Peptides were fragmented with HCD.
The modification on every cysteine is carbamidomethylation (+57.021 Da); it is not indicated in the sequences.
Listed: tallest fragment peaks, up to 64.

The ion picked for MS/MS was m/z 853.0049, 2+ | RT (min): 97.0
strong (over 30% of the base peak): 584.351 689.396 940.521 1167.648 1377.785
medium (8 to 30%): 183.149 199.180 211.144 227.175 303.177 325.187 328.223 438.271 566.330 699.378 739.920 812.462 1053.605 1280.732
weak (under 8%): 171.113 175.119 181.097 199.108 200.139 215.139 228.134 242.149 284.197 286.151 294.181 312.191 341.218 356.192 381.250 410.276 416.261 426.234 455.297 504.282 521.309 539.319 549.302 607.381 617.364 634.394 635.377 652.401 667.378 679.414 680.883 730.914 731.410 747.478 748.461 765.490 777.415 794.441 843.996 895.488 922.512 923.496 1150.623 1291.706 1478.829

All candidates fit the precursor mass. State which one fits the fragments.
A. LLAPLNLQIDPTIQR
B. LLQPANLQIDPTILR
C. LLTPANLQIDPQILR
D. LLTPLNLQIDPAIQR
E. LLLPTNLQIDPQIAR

D

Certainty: 99%
Matched peaks: int. TP-CO 171.113, y1 175.119, int. TP-H2O 181.097, int. PL-CO 183.149, int. TP 199.108, a2 199.180, int. LN-CO 200.139, int. PL 211.144, int. LT 215.139, b2 227.175, int. LN 228.134, int. LQ 242.149, y2-NH3 286.151, int. LTP-H2O 294.181, y2 303.177, int. LTP 312.191, int. PLN 325.187, b3 328.223, int. LNL 341.218, int. NLQ 356.192, y3 416.261, int. TPLN 426.234, int. PLNL 438.271, int. PLNLQ 566.330, y5 584.351, b6-H2O 634.394, b6-NH3 635.377, b6 652.401, int. PLNLQI 679.414, y12-NH3 2+ 680.883, y12 2+ 689.396, y6 699.378, y13-H2O 2+ 730.914, y13-NH3 2+ 731.410, y13 2+ 739.920, b7-H2O 747.478, b7-NH3 748.461, b7 765.490, y7 812.462, precursor-H2O 2+ 843.996, y8-H2O 922.512, y8-NH3 923.496, y8 940.521, y9 1053.605, y10-NH3 1150.623, y10 1167.648, y11 1280.732, y12 1377.785, y13 1478.829